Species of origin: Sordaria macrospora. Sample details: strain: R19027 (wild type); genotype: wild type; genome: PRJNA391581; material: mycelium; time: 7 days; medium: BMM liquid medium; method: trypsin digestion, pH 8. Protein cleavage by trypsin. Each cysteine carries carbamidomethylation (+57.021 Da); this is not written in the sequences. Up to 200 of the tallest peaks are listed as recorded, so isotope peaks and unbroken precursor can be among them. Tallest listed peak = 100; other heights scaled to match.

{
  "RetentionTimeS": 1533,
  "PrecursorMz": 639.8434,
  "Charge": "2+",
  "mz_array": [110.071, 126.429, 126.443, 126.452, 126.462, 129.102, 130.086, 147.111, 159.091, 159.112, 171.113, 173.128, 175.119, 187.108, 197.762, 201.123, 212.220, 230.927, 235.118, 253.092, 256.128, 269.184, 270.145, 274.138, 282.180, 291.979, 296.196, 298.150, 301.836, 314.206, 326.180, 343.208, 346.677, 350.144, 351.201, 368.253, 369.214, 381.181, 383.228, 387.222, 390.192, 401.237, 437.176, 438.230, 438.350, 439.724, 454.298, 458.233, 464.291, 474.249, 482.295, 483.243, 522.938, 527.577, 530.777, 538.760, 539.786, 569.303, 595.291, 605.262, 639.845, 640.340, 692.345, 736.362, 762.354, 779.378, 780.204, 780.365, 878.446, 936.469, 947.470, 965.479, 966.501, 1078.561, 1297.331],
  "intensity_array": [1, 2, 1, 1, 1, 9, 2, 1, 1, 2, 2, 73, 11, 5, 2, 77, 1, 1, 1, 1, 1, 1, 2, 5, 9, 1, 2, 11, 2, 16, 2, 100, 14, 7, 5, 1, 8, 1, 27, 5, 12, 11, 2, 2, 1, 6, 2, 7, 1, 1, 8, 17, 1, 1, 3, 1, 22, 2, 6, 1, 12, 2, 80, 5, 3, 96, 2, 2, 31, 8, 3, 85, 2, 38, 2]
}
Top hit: SIISVSPHDPAR
Estimated confidence: firm
Theoretical neutral mass: 1277.6728 Da
Backbone bonds with an ion: 9 of 11
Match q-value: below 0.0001
Protein match: Cysteine protease (SMACR_08321, A0A8S8ZN70)
Residues: 476-487
Organism: Sordaria macrospora
Neutral mass: 1277.672 Da
Order taken from the database: S1-I2, P10-A11
Explained peaks:
110.071,imm(H)
159.112,internal-SV-CO
173.128,a2
175.119,y1
187.108,internal-SV
201.123,b2
235.118,internal-PH
253.092,internal-HD
256.128,internal-SVS-H2O
274.138,internal-SVS
296.196,b3-H2O
314.206,b3
326.180,y3-NH3
343.208,y3
346.677,y6^2
350.144,internal-PHD
383.228,b4-H2O
387.222,internal-ISVS
390.192,y7^2
401.237,b4
437.176,internal-SPHD
439.724,y8^2
458.233,y4
482.295,b5-H2O
483.243,y9^2
530.777,y10-H2O^2
539.786,y10^2
595.291,y5
639.845,p^2
692.345,y6
762.354,y7-NH3
779.378,y7
878.446,y8
936.469,b9
947.470,y9-H2O
965.479,y9
1078.561,y10